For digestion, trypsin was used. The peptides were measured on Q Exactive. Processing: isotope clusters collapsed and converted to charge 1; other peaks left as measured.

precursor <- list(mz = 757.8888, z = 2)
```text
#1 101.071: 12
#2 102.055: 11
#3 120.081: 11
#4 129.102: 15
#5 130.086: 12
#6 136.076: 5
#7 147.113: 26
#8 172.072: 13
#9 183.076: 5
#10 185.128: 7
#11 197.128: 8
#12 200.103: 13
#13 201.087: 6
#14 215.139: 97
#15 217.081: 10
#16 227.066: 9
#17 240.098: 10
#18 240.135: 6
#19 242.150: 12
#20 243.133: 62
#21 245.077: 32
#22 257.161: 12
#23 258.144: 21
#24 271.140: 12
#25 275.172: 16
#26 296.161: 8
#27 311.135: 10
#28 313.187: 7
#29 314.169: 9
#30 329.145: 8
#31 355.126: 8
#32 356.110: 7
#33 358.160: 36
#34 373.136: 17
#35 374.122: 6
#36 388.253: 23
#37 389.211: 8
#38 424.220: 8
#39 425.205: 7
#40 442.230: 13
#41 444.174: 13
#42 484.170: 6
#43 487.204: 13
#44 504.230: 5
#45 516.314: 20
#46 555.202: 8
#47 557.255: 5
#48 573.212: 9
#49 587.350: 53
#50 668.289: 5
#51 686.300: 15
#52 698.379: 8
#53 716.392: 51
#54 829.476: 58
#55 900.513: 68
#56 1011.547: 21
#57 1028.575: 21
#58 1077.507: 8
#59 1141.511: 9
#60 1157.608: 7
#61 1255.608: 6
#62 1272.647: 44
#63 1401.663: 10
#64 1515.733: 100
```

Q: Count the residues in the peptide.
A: 13 residues long.

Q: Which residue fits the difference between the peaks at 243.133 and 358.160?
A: Measured gap 115.027 versus residue mass 115.027: a match to aspartate (D).

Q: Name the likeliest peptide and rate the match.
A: IEDEQALEAQLQK (0.99)

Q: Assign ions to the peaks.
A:
immonium Q 101.071
immonium E 102.055
y1-18 129.102
y1-17 130.086
y1 147.113
int(EA-18) 183.076
int(AL) 185.128
int(QA) 200.103
int(EA) 201.087
a2 215.139
int(ED-28) 217.081
int(ED-18) 227.066
int(QL) 242.150
b2 243.133
int(ED) 245.077
y2-18 257.161
y2-17 258.144
y2 275.172
int(ALE-18) 296.161
int(EQA-18) 311.135
int(QAL) 313.187
int(ALE) 314.169
int(EQA) 329.145
int(DEQ-18) 355.126
int(EDE-18) 356.110
b3 358.160
int(DEQ) 373.136
int(EDE) 374.122
y3 388.253
int(EQAL) 442.230
int(DEQA) 444.174
b4 487.204
y4 516.314
y5 587.350
b6-18 668.289
b6 686.300
y6-18 698.379
y6 716.392
y7 829.476
y8 900.513
y9-17 1011.547
y9 1028.575
y10 1157.608
y11-17 1255.608
y11 1272.647
y12 1401.663

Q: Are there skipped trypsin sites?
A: No, none.

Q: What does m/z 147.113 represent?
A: m/z 147.113 is labelled y1, which refers to the last residue (K), charge 1+.